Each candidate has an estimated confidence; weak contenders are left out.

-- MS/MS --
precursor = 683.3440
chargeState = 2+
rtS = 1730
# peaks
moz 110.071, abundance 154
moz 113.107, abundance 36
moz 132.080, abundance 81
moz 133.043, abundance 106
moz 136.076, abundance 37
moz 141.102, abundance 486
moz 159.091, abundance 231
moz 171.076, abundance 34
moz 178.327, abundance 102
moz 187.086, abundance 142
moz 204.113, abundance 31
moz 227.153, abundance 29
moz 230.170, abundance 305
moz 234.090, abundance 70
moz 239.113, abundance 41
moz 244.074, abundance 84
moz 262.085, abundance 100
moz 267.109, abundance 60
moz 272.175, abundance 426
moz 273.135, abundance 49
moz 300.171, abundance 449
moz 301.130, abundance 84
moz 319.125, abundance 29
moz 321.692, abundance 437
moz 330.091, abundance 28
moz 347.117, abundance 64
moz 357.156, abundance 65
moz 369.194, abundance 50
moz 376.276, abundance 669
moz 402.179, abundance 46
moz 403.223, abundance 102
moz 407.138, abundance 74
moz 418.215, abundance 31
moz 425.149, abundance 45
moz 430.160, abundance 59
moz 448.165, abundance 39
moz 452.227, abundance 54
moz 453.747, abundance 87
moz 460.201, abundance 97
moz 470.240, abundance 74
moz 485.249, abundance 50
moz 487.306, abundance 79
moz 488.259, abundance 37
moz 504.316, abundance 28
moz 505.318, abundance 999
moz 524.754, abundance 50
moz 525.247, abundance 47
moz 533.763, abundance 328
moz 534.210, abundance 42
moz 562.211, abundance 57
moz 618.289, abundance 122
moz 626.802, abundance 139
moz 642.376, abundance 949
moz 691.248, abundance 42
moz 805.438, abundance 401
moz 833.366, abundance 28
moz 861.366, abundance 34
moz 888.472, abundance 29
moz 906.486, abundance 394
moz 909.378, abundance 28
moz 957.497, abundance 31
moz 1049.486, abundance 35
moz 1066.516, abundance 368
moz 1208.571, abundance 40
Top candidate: LWC[Carbamidomethyl]TYHEK[TMT6plex] (99%)
Modified residues: carbamidomethylation on C3 and a TMT 6/10/11-plex tag on K8 | Elemental formula: C60[13C]4H93N14[15N]O16S | Theoretical neutral mass: 1364.6750 Da | Precursor mass error: -1.1 ppm | Explained intensity: 77% | Bonds covered: 7 of 7 | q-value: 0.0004 | Protein match: Aldo-keto reductase family 1 member B1 (AKR1B1, P15121) | Protein positions: 79-86 | Taxon: Homo sapiens | Residues whose order the peaks leave open: none
Fragment matches:
110.071,H immonium
133.043,C(cam) immonium
136.076,Y immonium
159.091,W immonium
230.170,tag ion
234.090,internal C[Carbamidomethyl]T-CO
239.113,internal HE-CO
244.074,internal C[Carbamidomethyl]T-H2O
262.085,internal C[Carbamidomethyl]T
267.109,internal HE
272.175,a2
273.135,internal YH-CO
300.171,b2
301.130,internal YH
347.117,internal WC[Carbamidomethyl]
376.276,y1
402.179,internal TYH
403.223,y4²⁺
407.138,internal C[Carbamidomethyl]TY-H2O
425.149,internal C[Carbamidomethyl]TY
448.165,internal WC[Carbamidomethyl]T
453.747,y5²⁺
460.201,b3
487.306,y2-H2O
505.318,y2
524.754,y6-H2O²⁺
525.247,y6-NH3²⁺
533.763,y6²⁺
618.289,y7-NH3²⁺
626.802,y7²⁺
642.376,y3
805.438,y4
861.366,b6
888.472,y5-H2O
906.486,y5
1049.486,y6-NH3
1066.516,y6

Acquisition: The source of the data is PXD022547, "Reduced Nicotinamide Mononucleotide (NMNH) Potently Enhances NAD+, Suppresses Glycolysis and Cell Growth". Species: Homo sapiens. Sample conditions: material: cultured cells. Digestion enzyme: trypsin. The instrument in this experiment was Orbitrap Fusion Lumos; ions were fragmented by HCD.